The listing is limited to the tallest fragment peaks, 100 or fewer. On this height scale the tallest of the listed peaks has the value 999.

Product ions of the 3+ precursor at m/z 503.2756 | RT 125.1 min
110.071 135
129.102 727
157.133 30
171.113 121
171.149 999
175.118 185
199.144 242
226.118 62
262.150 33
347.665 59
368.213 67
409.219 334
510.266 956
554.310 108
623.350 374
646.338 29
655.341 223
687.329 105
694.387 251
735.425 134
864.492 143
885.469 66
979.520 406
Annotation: y1 +R = 175.118; y2 +S = 262.150; y3 +F = 409.219; y4 +T = 510.266; y5 +L = 623.350; y6 +A = 694.387; y8 +GL = 864.492; y9 +N(+0.98) = 979.520; y10++ +K = 554.310; y12++ +SD = 655.341; b2 +VV = 199.144; b9 = 885.469; y12-H2O++ = 646.338; a2 = 171.149; int. GL = 171.113
Interpretation: VVSDKN(+0.98)GLALTFSR
Confidence in the match: very strong, 99%
Chemical formula: C66H110N18O22 | Precursor mass error: +0.5 ppm | Intensity explained: 77% | Backbone bonds with an ion: 10 of 13 | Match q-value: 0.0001 | Protein: 3-deoxy-manno-octulosonate cytidylyltransferase (kdsB, Q88LM7) | Location: 147-160 | Order not shown by the fragments: S3-D4, G7-L8

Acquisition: The sample is from Pseudomonas putida KT2440. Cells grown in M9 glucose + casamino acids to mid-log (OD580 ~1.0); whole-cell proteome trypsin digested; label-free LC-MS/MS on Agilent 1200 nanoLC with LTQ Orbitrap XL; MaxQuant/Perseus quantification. The sample: strain: PaW85 (KT2440 isogenic); material: whole cells; genotype: wild type; medium: M9 glucose + casamino acids; time: mid-log phase. The digesting enzyme was trypsin. What were the spectra measured on? LTQ Orbitrap XL.